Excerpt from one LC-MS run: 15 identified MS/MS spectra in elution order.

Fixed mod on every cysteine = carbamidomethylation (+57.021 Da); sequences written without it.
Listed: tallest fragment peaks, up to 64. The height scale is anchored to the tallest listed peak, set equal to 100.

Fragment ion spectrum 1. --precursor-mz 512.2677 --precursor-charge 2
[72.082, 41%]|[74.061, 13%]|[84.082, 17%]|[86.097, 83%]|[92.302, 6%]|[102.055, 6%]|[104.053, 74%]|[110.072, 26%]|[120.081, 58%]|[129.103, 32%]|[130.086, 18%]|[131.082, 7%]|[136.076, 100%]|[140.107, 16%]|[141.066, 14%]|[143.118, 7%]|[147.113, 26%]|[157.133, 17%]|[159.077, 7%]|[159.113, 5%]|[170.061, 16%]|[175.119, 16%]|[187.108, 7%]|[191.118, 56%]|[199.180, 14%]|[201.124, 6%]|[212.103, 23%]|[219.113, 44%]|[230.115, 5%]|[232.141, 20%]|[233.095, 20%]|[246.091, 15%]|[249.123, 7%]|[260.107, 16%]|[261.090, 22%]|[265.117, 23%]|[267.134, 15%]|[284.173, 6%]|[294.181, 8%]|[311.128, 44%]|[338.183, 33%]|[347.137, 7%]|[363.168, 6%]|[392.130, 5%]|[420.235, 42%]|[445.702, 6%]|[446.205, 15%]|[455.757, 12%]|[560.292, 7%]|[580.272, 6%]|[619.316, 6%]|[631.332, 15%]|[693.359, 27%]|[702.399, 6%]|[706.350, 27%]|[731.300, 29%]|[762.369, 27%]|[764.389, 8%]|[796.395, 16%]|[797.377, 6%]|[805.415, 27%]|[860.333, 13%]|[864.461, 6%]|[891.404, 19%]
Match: AFVSTSFHK (confident)
Ions assigned:
72.082	immonium V
74.061	immonium T
84.082	immonium K-NH3
110.072	immonium H
120.081	immonium F
129.103	y1-H2O+
130.086	y1-NH3+
147.113	y1+
191.118	a2+
219.113	b2+
284.173	y2+
619.316	y5+
706.350	y6+
805.415	y7+

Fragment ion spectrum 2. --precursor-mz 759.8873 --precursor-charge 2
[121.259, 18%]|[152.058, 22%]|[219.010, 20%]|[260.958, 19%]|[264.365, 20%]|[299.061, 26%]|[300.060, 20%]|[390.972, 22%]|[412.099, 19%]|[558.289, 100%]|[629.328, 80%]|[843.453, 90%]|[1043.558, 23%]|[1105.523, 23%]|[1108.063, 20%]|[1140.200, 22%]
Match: ADTTSTVTLAPGQEK (fairly confident)
Ions assigned:
558.289	y5+
629.328	y6+
843.453	y8+
1043.558	y10+

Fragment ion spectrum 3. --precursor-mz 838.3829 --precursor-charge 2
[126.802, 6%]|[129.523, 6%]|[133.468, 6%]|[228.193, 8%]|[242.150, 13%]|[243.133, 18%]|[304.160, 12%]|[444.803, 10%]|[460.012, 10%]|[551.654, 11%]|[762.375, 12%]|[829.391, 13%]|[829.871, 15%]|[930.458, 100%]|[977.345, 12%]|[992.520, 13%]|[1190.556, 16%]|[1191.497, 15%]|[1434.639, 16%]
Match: QIEDMEPAPSSSSAAR (fairly confident)
Ions assigned:
242.150	b2+
243.133	int. IE
762.375	y8+
829.391	prec-H2O++
829.871	prec-NH3++
930.458	y10+
1190.556	y12+
1434.639	y14+

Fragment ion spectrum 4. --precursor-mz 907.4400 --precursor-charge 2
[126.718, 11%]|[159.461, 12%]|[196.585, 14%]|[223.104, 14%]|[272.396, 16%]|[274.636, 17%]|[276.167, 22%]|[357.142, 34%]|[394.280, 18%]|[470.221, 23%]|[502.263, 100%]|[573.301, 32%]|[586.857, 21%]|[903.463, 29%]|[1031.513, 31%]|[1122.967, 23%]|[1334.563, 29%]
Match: [+42.0106]-AGEGLGQQGASATAAPETR (fairly confident)
Ions assigned:
276.167	y2+
357.142	b4+
470.221	b5+
502.263	y4+
573.301	y5+
903.463	y9+
1031.513	y11+

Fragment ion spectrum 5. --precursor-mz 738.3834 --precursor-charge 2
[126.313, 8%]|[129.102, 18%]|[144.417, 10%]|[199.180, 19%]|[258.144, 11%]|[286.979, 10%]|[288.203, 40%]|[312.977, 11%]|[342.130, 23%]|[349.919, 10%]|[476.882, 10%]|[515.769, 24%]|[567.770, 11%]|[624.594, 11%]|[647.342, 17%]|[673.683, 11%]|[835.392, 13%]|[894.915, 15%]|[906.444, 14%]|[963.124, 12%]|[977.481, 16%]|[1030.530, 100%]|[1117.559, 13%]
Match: VASTSPGTQPFDIR (fairly confident)
Ions assigned:
258.144	b3+
288.203	y2+
515.769	y9++
1030.530	y9+
1117.559	y10+

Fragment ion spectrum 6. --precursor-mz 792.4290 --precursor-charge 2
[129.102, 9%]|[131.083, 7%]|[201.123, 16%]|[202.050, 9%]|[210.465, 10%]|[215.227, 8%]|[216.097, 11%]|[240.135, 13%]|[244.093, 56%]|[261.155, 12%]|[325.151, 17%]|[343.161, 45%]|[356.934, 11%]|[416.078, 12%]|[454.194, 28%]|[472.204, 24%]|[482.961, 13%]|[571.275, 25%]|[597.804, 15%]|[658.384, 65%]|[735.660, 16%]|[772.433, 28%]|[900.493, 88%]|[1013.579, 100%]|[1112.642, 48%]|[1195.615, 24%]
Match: EVNEVIQNPATITR (confident)
Ions assigned:
201.123	a2+
216.097	int. NE-CO
244.093	int. NE
325.151	b3-H2O+
343.161	b3+
454.194	b4-H2O+
472.204	b4+
571.275	b5+
658.384	y6+
772.433	y7+
900.493	y8+
1013.579	y9+
1112.642	y10+
1195.615	b11+

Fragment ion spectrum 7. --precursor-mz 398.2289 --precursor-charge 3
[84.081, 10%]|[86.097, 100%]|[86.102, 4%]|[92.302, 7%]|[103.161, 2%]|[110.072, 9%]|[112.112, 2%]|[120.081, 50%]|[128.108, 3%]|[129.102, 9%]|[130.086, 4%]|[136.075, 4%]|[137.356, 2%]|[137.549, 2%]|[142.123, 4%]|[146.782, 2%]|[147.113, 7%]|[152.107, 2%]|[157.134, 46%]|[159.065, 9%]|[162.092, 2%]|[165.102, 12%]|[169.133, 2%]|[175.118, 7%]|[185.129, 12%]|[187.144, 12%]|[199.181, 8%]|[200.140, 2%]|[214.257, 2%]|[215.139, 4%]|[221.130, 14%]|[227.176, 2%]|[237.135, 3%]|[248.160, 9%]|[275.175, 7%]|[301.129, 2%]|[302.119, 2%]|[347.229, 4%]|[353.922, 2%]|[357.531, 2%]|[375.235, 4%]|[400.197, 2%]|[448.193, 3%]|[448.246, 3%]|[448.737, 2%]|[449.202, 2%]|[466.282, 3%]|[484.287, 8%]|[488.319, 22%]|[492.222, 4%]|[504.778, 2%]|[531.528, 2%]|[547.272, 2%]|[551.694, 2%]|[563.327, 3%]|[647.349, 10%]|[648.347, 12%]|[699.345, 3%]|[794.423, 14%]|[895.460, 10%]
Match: ALLTFYHVTK (confident)
Ions assigned:
84.081	immonium K-NH3
86.097	immonium L/I
110.072	immonium H
120.081	immonium F
129.102	y1-H2O+
130.086	y1-NH3+
136.075	immonium Y
147.113	y1+
157.134	a2+
185.129	b2+
187.144	int. LT-CO
199.181	int. LL-CO
215.139	int. LT
227.176	int. LL
237.135	int. HV
248.160	y2+
301.129	int. YH
347.229	y3+
400.197	int. YHV
466.282	y4-H2O+
484.287	y4+
504.778	y8++
647.349	y5+
794.423	y6+
895.460	y7+

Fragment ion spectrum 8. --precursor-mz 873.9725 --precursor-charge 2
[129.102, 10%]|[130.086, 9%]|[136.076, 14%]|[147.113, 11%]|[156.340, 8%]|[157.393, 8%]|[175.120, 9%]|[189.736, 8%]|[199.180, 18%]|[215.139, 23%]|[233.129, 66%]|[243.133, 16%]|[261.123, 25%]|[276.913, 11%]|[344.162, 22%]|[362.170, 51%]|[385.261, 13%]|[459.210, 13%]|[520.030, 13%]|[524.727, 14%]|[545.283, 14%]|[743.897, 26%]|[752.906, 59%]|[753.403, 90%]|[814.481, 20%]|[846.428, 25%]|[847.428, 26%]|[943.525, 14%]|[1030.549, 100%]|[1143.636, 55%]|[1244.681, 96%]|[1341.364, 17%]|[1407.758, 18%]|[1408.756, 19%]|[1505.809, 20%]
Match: LEPYTLSEQQANLIK (confident)
Ions assigned:
129.102	y1-H2O+
130.086	y1-NH3+
136.076	immonium Y
147.113	y1+
215.139	a2+
233.129	int. PY-CO
243.133	b2+
261.123	int. PY
344.162	int. PYT-H2O
362.170	int. PYT
743.897	y13-H2O++
752.906	y13++
753.403	y13++ M+1
814.481	y7+
943.525	y8+
1030.549	y9+
1143.636	y10+
1244.681	y11+
1407.758	y12+
1408.756	y12+ M+1

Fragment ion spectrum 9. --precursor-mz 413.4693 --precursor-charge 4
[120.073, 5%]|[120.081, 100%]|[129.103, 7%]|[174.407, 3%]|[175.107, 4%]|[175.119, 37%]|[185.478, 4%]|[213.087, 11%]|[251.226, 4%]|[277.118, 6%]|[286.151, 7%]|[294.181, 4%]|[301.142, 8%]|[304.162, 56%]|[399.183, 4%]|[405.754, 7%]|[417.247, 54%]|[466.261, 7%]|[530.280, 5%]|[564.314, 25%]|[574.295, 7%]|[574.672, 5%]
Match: KDKQPDVFEFLER (fairly confident)
Ions assigned:
120.081	immonium F
175.119	y1+
213.087	int. PD
277.118	int. FE
286.151	y2-H2O+
304.162	y2+
417.247	y3+
564.314	y4+

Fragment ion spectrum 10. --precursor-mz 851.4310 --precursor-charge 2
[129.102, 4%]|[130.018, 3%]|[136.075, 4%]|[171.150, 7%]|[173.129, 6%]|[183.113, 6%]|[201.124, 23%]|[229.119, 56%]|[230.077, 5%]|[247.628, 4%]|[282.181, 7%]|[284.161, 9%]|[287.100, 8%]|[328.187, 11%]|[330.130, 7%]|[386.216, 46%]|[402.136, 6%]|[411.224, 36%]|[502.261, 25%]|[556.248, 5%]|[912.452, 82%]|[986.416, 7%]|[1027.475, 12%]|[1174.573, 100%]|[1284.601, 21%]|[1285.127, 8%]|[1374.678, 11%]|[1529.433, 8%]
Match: VEVTVFDPNSLDPNR (fairly confident)
Ions assigned:
201.124	a2+
229.119	b2+
328.187	b3+
386.216	y3+
411.224	b4-H2O+
912.452	y8+
1027.475	y9+
1374.678	y12+

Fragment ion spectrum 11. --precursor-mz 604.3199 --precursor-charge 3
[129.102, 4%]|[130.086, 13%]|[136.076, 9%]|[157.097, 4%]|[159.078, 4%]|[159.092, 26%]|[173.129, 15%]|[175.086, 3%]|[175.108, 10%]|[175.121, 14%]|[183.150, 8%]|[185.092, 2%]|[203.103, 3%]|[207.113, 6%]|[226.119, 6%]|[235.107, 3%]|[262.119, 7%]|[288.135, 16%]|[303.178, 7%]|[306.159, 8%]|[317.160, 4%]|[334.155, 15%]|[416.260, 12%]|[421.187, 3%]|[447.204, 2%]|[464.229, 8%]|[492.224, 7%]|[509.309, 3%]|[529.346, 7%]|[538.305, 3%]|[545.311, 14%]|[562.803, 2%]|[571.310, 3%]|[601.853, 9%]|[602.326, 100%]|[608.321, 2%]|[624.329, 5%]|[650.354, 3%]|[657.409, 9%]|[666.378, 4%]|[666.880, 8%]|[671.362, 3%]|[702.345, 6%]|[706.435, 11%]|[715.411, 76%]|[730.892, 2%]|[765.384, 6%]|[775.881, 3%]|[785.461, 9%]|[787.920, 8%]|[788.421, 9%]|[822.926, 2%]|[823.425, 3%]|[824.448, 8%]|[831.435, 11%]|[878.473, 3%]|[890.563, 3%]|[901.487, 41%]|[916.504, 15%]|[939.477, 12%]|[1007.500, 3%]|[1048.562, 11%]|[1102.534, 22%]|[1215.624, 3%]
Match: [-17.0265]-QLIM[+15.9949]ANPQMQQLIQR (fairly confident)
Ions assigned:
175.121	y1+
207.113	b2-H2O+
303.178	y2+
416.260	y3+
529.346	y4+
562.803	y9-NH3++
571.310	y9++
657.409	y5+
785.461	y6+
831.435	b8-CH4SO+
916.504	y7+

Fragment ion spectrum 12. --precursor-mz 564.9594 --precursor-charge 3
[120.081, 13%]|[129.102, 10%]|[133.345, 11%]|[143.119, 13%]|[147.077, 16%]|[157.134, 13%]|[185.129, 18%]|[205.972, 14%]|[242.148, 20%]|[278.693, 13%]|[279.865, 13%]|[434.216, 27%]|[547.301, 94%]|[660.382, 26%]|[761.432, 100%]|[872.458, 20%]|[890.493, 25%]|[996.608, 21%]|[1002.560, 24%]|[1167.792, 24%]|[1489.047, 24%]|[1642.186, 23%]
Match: SSSENSVLQTLLQMR (fairly confident)
Ions assigned:
147.077	a2+
242.148	int. LQ
434.216	y3+
547.301	y4+
660.382	y5+
761.432	y6+
872.458	y7-NH3+
1002.560	y8+

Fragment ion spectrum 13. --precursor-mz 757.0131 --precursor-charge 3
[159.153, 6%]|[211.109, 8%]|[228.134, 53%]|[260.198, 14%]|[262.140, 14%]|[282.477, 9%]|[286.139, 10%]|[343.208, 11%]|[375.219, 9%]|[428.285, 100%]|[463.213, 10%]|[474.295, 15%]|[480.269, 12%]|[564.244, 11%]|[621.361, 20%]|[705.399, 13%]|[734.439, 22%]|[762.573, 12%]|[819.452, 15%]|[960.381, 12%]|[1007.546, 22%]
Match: EASAEDLEDAACDSALFVIDK (fairly confident)
Ions assigned:
262.140	y2+
375.219	y3+
474.295	y4+
621.361	y5+
734.439	y6+
960.381	b9+
1007.546	y9+

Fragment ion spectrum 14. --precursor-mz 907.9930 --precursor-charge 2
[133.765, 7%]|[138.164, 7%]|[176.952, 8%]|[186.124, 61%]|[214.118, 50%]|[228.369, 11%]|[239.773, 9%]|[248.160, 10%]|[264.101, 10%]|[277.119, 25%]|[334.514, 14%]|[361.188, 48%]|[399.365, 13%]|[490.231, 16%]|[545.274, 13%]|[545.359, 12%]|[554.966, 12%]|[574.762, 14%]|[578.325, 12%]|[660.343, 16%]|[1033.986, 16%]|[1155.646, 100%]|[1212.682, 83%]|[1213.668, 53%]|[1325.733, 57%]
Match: NVFELGPPVMLDAATLK (fairly confident)
Ions assigned:
186.124	a2+
214.118	b2+
277.119	int. FE
361.188	b3+
490.231	b4+
578.325	y11++
660.343	b6+
1155.646	y11+
1212.682	y12+
1325.733	y13+

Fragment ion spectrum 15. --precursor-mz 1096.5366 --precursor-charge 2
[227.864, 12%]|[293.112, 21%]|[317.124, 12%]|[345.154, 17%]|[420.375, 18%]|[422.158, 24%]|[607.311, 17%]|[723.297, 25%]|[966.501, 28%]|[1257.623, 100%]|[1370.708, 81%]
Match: YEEVMAVLGSFPYVTMDIK (fairly confident)
Ions assigned:
293.112	b2+
422.158	b3+
607.311	y5+
723.297	b6+
966.501	y8+
1257.623	y11+
1370.708	y12+

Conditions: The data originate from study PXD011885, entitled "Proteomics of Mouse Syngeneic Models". Sample species: Mus musculus. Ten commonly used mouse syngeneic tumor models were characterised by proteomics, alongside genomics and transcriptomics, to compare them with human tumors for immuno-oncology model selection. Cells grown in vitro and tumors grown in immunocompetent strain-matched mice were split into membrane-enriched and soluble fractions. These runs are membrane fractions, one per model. Sample conditions: strain: MC38; tumor type: colorectal cancer; extract: membrane-enriched fraction. Peptides were produced with trypsin as the protease. Acquired on Q Exactive with HCD.